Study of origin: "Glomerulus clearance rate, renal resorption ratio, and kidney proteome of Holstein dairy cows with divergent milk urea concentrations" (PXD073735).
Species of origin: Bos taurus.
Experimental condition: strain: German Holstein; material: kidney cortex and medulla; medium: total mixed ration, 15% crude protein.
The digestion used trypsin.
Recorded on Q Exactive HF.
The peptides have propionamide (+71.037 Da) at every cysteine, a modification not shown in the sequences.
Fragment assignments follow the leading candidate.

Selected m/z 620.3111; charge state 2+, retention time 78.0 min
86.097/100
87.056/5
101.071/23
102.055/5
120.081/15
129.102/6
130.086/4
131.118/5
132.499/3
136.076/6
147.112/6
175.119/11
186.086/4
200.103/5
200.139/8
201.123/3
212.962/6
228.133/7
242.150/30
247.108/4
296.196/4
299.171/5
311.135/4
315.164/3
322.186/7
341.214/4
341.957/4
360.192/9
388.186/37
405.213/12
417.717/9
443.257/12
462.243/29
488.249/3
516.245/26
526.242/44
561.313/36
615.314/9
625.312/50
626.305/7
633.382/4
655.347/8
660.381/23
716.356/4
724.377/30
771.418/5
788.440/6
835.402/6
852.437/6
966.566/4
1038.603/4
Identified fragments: 175.119 y1, 322.186 y2, 526.242 y4, 625.312 y5, 724.377 y6, 852.437 y7, 388.186 b3, 516.245 b4, 615.314 b5, 462.243 y4-CH4SO, 561.313 y5-CH4SO, 660.381 y6-CH4SO, 788.440 y7-CH4SO, 247.108 a2, 360.192 a3, 488.249 a4, 200.139 int. QV-CO, 228.133 int. QV, 242.150 int. LQ, 405.213 int. YLQ, 86.097 L/I immonium, 101.071 Q immonium, 120.081 F immonium, 136.076 Y immonium
Best candidate: (pyro)-QYLQVVGM(ox)FR
Probability correct: 0.99
Share of listed intensity explained: 79%; Source protein: Cytoplasmic aconitate hydratase (ACO1, A0AAA9T160); Taxon: Bos taurus; Residues the ladder does not order: Q1-L3, G7-M8